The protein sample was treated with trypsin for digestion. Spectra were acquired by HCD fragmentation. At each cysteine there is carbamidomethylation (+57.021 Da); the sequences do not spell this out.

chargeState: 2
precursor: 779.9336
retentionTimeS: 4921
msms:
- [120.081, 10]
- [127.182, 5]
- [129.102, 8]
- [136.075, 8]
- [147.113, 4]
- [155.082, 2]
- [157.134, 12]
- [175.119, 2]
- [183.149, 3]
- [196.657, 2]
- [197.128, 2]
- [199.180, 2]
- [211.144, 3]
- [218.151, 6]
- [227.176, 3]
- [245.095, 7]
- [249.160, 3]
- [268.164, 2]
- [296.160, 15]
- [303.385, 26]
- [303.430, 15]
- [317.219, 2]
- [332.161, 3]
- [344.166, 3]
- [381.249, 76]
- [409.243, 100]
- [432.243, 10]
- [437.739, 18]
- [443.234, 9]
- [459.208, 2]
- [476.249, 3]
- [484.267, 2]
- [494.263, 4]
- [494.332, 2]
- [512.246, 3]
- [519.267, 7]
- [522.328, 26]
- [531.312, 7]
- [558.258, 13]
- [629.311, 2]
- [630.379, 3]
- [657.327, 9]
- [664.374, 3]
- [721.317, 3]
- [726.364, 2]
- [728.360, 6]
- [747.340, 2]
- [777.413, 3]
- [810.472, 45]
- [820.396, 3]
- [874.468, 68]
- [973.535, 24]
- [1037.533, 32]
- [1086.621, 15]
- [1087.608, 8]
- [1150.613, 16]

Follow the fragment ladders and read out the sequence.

Precursor m/z = 779.9336, charge = 2+, neutral mass = 1557.853 Da.

y ions in order from the C-terminus, measured from water plus a proton (19.018):
y1 147.113: +128.095 = K
y2 218.151: +71.038 = A
y3 317.219: +99.068 = V
y4 432.243: +115.024 = D
y5 531.312: +99.069 = V
y6 630.379: +99.067 = V
y7 777.413: +147.034 = M(+15.99)
y8 874.468: +97.055 = P
y9 1037.533: +163.065 = Y
y10 1150.613: +113.080 = L/I
Remaining mass between the last y ion and MH+: 408.25 = a gap, not read here

b ladder from the N-terminus, baseline proton = 1.007:
b ion 296.160: +295.153 = a gap, not read here
b ion 409.243: +113.083 = L/I
b ion 522.328: +113.085 = L/I

Reading, N- to C-terminus: <gap 295.153>LLYPM(+15.99)VVDVAK (unresolved stretches are given as masses). I and L are not distinguished.

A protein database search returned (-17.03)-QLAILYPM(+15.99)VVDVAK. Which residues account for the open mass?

The gap of 295.153 is (-17.03)-QLA, calculated 295.153.
Its calculated mass is 1557.848 Da, and the precursor gives 1557.853.

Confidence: 0.99
Fragment ions:
- 409.243: b4
- 381.249: a4
- 874.468: y8
- 810.472: y8-CH4SO
- 1037.533: y9
- 522.328: b5
- 973.535: y9-CH4SO
- 437.739: y8^2+
- 1150.613: y10
- 296.160: b3
- 1086.621: y10-CH4SO
- 558.258: internal PM(+15.99)VVD
- 432.243: y4
- 657.327: internal PM(+15.99)VVDV
- 443.234: internal PM(+15.99)VV
- 136.075: imm(Y)
- 129.102: y1-H2O
- 245.095: internal PM(+15.99)
- 519.267: y9^2+
- 531.312: y5
- 218.151: y2
- 147.113: y1
- 344.166: internal PM(+15.99)V
- 630.379: y6
- 777.413: y7
- 227.176: internal IL
- 268.164: a3
- 494.332: a5
- 317.219: y3
- 199.180: internal IL-CO
- 197.128: a2